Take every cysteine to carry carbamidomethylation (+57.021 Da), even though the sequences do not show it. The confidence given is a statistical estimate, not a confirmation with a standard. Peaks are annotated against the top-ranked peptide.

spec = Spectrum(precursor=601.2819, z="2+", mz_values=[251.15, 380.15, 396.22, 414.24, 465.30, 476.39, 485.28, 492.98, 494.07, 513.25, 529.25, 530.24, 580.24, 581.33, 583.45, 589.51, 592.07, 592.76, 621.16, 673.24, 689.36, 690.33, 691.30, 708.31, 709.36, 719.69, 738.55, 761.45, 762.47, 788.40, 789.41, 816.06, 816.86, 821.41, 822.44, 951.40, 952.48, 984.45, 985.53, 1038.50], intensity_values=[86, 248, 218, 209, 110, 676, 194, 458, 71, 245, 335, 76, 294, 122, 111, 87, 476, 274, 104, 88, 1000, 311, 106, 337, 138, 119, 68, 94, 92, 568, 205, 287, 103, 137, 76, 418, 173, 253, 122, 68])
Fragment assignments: b2 (251.15), b3-H2O (396.22), b3 or y4-H2O (414.24), y8++ (476.39), a4 (485.28), b4 (513.25), y5 (529.25), y5 M+1 (530.24), prec-H2O++ (592.07), b5 (673.24), y6 (689.36), y6 M+1 (690.33), y7 (788.40), y7 M+1 (789.41), y8 (951.40), y8 M+1 (952.48), b8 (984.45), b8 M+1 (985.53), y9 (1038.50)
Leading candidate: YSYVCPDVAK
Reliability: 0.99
Runners-up: none found
Modified residues: only the fixed ones; Chemical formula: C54H80N12O17S; Error: +0.6 ppm; Order not shown by the fragments: P6-V8, A9-K10

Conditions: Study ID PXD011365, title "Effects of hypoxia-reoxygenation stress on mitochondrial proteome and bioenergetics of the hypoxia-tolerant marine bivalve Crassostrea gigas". Derived from Magallana gigas. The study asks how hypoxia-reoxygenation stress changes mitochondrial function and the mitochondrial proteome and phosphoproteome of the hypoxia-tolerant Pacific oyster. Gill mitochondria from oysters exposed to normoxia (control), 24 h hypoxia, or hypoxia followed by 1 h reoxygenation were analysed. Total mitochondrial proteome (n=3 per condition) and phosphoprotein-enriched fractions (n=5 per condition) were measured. Recorded for this sample: material: gill mitochondria; extract: phosphoprotein-enriched mitochondrial proteins. The sample was digested using trypsin. Low-resolution MS/MS; allow 0.5 m/z on fragment masses.